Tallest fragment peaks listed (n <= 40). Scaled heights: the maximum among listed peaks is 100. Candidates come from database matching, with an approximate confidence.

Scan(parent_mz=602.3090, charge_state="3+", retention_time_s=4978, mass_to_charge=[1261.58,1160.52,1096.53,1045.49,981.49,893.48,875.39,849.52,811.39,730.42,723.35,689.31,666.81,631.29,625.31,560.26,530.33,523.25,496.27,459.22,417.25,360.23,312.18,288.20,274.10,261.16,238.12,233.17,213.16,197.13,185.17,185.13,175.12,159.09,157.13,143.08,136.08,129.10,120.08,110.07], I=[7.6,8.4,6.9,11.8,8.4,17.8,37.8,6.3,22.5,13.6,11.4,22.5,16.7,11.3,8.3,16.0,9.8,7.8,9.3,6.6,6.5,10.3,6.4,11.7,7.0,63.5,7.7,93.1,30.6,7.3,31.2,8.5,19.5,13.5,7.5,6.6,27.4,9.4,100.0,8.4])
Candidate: FLVLATDGLWETM[Oxidation]HR
Confidence in the match: 99%
Error: +4.1 ppm | Share of listed intensity explained: 82% | Source protein: [Pyruvate dehydrogenase [acetyl-transferring]]-phosphatase 1, mitochondrial (PDP1, Q9P0J1) | Position in protein: 412-426 | Organism: Homo sapiens | Measured neutral mass: 1803.905 Da
Interpreted peaks:
- y1, 175.12
- y2, 312.18
- y3, 459.22
- y4, 560.26
- y5, 689.31
- y6, 875.39
- y8, 1045.49
- y8++, 523.25
- y9, 1160.52
- y10, 1261.58
- y10++, 631.29
- y11++, 666.81
- y12++, 723.35
- b2, 261.16
- b3, 360.23
- y4-CH4SO, 496.27
- y5-CH4SO, 625.31
- y6-CH4SO, 811.39
- y8-CH4SO, 981.49
- a2, 233.17
- int(LA-CO), 157.13
- int(LA), 185.13
- int(LV-CO), 185.17
- int(LV), 213.16
- int(TDG), 274.10
- H immonium, 110.07
- F immonium, 120.08
- W immonium, 159.09
Probably co-isolated: AAVPSGASTGIYEALELR, charge 3, m/z 602.32; its peaks: b2 143.08, y2 288.20, y3 417.25, y4 530.33, y6 730.42, y7 893.48

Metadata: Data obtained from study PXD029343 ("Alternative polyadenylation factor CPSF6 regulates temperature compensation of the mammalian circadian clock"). Sampled organism(s): Homo sapiens. Experimental condition: strain: U-2 OS; material: cells. The digesting enzyme was trypsin. Peptides were fragmented with HCD and the spectra were recorded on Q Exactive HF.